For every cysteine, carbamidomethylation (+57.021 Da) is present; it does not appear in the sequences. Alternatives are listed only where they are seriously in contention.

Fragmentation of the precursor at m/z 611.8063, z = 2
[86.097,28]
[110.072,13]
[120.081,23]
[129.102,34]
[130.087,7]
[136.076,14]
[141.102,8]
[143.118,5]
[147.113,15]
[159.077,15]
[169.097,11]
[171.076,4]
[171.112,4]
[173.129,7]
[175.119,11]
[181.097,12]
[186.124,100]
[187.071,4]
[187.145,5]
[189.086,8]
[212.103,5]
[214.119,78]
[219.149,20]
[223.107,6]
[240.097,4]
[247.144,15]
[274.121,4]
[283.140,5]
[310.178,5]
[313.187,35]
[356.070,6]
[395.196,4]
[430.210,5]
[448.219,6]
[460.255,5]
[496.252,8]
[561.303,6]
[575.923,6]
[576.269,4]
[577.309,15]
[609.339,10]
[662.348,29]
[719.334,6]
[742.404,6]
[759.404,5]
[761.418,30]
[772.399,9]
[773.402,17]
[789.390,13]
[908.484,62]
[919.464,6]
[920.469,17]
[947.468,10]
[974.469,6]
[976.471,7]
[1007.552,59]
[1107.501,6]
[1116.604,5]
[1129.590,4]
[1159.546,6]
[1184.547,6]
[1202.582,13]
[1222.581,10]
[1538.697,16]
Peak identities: 175.119 [y1], 719.334 [y7], 976.471 [y10], 247.144 [b2], 219.149 [a2], 120.081 [F immonium]
Candidates, best first:
1. VFASVS(fo)ADGSVR - very low
2. GESREEM(ox)LKK - very low
3. VFASVSADGS(fo)VR - very low
Observed mass: 1221.598 Da

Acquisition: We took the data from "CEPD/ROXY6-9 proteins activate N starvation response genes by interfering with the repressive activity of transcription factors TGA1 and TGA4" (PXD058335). Sample origin: Arabidopsis thaliana. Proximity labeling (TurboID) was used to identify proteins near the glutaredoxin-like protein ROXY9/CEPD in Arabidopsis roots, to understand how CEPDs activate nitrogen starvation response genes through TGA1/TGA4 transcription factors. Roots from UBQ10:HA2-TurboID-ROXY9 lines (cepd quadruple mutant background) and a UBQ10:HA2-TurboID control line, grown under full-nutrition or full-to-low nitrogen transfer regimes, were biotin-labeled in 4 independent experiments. Sample conditions: strain: Col-0; material: root; treatment: biotin 150 µM, 1 h; extract: streptavidin pull-down of biotinylated proteins. Proteolysis was carried out with trypsin. The instrument used was Q Exactive HF. Where isotope peaks gave a fragment's charge, it was converted to its singly charged m/z.